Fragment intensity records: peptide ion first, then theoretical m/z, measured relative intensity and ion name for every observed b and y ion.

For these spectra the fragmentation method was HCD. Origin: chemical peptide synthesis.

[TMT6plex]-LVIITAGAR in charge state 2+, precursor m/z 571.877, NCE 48
897.597 0.030 b7
800.499 0.180 y8
769.539 0.080 b5
701.430 0.190 y7
668.491 0.260 b4
588.346 0.130 y6
555.407 0.820 b3
475.262 0.110 y5
442.323 1.000 b2
374.215 0.140 y4
343.254 0.830 b1
303.178 0.110 y3
246.156 0.080 y2
175.119 0.670 y1

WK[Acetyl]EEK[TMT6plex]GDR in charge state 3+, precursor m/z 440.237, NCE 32
572.795 0.020 b7++
566.812 1.000 y7++
486.235 0.010 b3
481.759 0.770 y6++
417.238 0.200 y5++
357.192 0.050 b2
352.716 0.120 y4++
347.167 0.060 y3
175.119 0.170 y1

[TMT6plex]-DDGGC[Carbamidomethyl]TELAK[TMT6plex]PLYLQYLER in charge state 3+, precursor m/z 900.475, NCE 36
1622.947 0.040 y11
1551.910 0.050 y10
1263.154 0.080 b18++
1198.632 0.110 b17++
1194.652 1.000 y9
1148.509 0.260 b9
1120.601 0.100 y17++
1097.599 0.080 y8
1077.472 0.220 b8
1060.559 0.080 b15++
996.529 0.090 b14++
984.515 0.190 y7
964.388 0.490 b7
939.987 0.110 b13++
868.519 0.120 y12++
858.456 0.140 b12++
835.345 0.140 b6
821.452 0.170 y6
811.977 0.060 y11++
801.914 0.030 b11++
776.458 0.120 y10++
753.387 0.810 b10++
734.298 0.200 b5
708.367 0.130 y5
580.309 0.160 y4
574.267 0.180 b4
517.246 0.140 b3
460.224 0.850 b2
417.246 0.110 y3
345.197 0.410 b1
304.162 0.100 y2
175.119 0.890 y1

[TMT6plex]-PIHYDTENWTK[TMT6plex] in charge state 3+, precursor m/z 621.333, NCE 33
1199.589 0.050 b8
1122.563 0.030 y7
1085.547 0.050 b7
1007.536 0.050 y6
956.504 0.020 b6
906.488 0.060 y5
855.456 0.130 b5
777.446 0.250 y4
740.429 0.080 b4
693.338 0.040 b9++
663.403 0.310 y3
600.298 0.330 b8++
577.366 0.430 b3
543.277 0.290 b7++
478.756 0.200 b6++
477.323 1.000 y2
440.307 0.410 b2
428.232 0.730 b5++
376.276 0.460 y1
370.718 0.100 b4++
289.187 0.360 b3++

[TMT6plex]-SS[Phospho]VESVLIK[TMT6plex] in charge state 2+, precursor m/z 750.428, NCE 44
1016.655 0.040 y7
917.587 0.070 y6
788.544 0.110 y5
712.312 0.050 b4
602.444 0.340 y3
489.360 0.450 y2
484.201 0.040 b2
376.276 1.000 y1
317.202 0.360 b1

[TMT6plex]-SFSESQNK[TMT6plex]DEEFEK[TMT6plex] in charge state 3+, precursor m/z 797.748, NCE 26
1038.020 0.167 y13++
1025.499 0.083 y6
1008.484 0.250 b13++
964.486 0.083 y12++
943.962 0.083 b12++
910.472 0.333 y5
870.428 0.333 b11++
856.449 0.333 y10++
805.907 0.250 b10++
781.429 0.167 y4
748.904 0.167 y8++
741.385 1.000 b9++
691.882 0.083 y7++
683.872 0.167 b8++
680.345 0.167 b4
652.387 0.250 y3
505.318 0.083 y2
464.271 0.083 b2
376.276 0.250 y1
317.202 0.167 b1